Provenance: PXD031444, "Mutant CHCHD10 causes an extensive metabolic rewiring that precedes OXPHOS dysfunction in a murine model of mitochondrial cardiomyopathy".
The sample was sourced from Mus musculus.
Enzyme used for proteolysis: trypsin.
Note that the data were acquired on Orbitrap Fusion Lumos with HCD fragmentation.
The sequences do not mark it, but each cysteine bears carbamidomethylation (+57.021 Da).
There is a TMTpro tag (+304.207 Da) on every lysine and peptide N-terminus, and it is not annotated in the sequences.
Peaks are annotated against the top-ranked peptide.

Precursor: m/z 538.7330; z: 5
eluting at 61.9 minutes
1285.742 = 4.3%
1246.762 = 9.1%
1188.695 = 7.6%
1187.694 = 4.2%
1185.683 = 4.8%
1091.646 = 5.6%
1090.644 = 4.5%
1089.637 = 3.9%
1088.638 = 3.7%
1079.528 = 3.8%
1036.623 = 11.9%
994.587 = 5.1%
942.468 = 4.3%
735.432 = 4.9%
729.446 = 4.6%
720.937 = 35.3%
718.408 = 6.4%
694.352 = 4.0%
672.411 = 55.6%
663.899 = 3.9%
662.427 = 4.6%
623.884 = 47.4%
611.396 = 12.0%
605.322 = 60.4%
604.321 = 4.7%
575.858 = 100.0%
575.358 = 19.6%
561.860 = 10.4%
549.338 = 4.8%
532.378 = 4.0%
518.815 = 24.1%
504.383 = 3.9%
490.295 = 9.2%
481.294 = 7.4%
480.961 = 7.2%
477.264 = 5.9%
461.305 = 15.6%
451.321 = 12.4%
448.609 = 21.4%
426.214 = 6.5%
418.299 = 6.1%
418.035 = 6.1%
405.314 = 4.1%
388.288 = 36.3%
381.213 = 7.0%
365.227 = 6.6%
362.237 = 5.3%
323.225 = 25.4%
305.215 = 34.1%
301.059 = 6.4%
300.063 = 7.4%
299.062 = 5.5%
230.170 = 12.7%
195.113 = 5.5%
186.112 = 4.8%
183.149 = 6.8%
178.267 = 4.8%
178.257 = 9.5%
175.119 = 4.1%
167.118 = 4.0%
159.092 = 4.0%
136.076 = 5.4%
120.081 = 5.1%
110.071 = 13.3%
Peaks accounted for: 451.321 -> y1; 1036.623 -> y6; 518.815 -> y6(2+); 575.358 -> y7(2+); 1246.762 -> y8; 623.884 -> y8(2+); 672.411 -> y9(2+); 448.609 -> y9(3+); 720.937 -> y10(2+); 480.961 -> y10(3+); 362.237 -> b1; 490.295 -> b2; 605.322 -> b3; 718.408 -> b4; 575.858 -> b5(2+); 663.899 -> y9-17(2+); 167.118 -> int(PP-28); 195.113 -> int(PP); 504.383 -> int(KV-28); 532.378 -> int(KV); 120.081 -> immonium F; 305.215 -> cleaved tag; 481.294 -> y10(3+)+i
Proposed peptides:
#1 GQDIKVPPPLPQFGRK, firm
PTMs: only the fixed ones; Molecular formula: C106[13C]21H208N26[15N]6O30; Error: +0.9 ppm; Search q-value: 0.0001; Protein match: Creatine kinase S-type, mitochondrial (Ckmt2, Q6P8J7); Location: 404-419; Species: Mus musculus; Measured neutral mass: 2688.629 Da; Order not fixed by the main ion series: P11-R15